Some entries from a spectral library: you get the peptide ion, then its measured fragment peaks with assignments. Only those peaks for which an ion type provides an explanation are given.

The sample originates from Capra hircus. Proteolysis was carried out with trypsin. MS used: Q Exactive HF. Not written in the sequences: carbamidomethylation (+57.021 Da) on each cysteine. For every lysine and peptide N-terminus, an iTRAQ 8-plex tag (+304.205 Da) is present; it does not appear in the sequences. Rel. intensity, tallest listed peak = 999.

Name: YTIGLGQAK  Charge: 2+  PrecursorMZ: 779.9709
136.076 459 imm Y
305.210 397 intact tag
440.276 331 a(1)
451.316 583 y(1)
468.272 999 b(1)
522.352 330 y(2)
551.309 591 b(2)-H2O
569.320 483 b(2)
682.397 243 b(3)
707.437 236 y(4)
739.426 602 b(4)
852.502 177 b(5)
877.540 312 y(6)
909.531 187 b(6)
Match probability: 99%

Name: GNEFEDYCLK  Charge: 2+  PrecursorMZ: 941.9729
133.043 249 imm C(cam)
136.076 428 imm Y
305.209 203 intact tag
362.229 487 b(1)
448.275 133 a(2)
451.312 497 y(1)
476.275 540 b(2)
564.398 180 y(2)
577.321 277 a(3)
605.314 620 b(3)
752.381 440 b(4)
881.424 447 b(5)
887.489 131 y(4)
979.428 85 b(6)-NH3
996.455 999 b(6)
1131.518 153 a(7)
1159.520 321 b(7)
1291.552 125 a(8)
1319.546 138 b(8)
Match probability: 99%

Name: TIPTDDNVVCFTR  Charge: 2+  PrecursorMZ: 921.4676
175.120 220 y(1)
259.142 67 y(2)-NH3
406.257 693 b(1)
423.239 74 y(3)
429.163 145 internal PTDD
491.348 155 a(2)
501.325 82 b(2)-H2O
519.339 170 b(2)
543.205 108 internal PTDDN
583.269 113 y(4)
642.271 137 internal PTDDNV
682.339 96 y(5)
895.444 552 y(7)
1010.477 395 y(8)
1061.544 73 b(7)
1226.535 76 y(10)
1305.611 89 y(11)-H2O
1323.605 999 y(11)
1436.683 137 y(12)
Match probability: 99%